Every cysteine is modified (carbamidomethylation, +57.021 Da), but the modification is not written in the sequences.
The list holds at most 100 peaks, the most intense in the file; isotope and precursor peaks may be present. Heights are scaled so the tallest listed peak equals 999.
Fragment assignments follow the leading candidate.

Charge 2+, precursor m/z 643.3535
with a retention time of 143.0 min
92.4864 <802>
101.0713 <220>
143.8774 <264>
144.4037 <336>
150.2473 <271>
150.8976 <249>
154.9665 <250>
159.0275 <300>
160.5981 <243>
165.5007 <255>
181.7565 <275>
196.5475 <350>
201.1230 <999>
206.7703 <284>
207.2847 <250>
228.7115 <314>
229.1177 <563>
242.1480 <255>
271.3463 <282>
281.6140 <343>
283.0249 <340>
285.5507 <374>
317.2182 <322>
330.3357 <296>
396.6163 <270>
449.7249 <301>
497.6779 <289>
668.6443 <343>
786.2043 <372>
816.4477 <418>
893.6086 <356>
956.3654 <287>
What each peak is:
317.2182: y3 +GLK
816.4477: y7
229.1177: b2 +DL
201.1230: a2
101.0713: imm Q
Candidate sequences: {"DLLQQIEEGLK": 0.90}
Mods: none; Chemical formula: C56H96N14O20; Precursor error: -0.1 ppm; Matched intensity: 23%; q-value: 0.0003; Protein match: LanC-like protein 2 (LANCL2, A0A671X369); Organism: Sparus aurata; Residues the ladder does not order: D1-L2, L3-Q4, Q5-E8, G9-K11

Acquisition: Organism: Sparus aurata. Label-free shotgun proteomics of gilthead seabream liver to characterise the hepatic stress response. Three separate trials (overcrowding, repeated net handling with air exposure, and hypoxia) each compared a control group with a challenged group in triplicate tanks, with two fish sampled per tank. The peptides result from digestion with trypsin. The mass spectrometer was Q Exactive.